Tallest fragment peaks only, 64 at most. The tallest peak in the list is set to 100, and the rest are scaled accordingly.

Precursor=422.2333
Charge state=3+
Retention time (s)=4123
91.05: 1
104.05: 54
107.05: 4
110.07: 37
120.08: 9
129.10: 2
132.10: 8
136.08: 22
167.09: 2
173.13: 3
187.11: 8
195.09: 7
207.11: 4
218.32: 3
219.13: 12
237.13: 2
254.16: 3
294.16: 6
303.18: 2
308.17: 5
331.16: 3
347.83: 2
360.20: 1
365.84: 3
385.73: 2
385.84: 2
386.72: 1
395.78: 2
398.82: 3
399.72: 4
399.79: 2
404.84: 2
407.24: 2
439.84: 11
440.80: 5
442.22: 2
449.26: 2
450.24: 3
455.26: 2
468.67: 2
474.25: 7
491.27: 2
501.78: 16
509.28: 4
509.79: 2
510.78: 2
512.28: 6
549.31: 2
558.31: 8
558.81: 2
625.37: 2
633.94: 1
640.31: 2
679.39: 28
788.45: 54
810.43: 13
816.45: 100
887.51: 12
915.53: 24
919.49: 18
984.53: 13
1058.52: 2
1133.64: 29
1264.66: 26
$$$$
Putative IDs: {"MPRGPTLGHVSL": "99%"}
Mods: none | Explained intensity: 32% | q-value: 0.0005 | Species: Homo sapiens | Observed mass: 1263.678 Da | Stretches of unproven order: P2-G4, P5-T6
Peak identities: 104.05 (imm. M) | 110.07 (imm. H) | 132.10 (y1) | 219.13 (y2) | 294.16 (internal GHV) | 308.17 (internal LGH) | 407.24 (internal LGHV) | 442.22 (b4) | 455.26 (y4) | 474.25 (b9^2+) | 509.28 (internal PRGPT) | 509.79 (y10-H2O^2+) | 512.28 (y5) | 558.31 (y11-H2O^2+) | 558.81 (y11-NH3^2+) | 625.37 (y6) | 640.31 (b6) | 810.43 (b8) | 1133.64 (y11)

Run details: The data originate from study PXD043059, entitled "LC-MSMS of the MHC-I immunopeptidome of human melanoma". Sample source (organism): Homo sapiens. The sample: extract: MHC class I immunoprecipitated peptides. Keep in mind that nobody digested this sample with a protease before measuring it. Data were collected on orbitrap.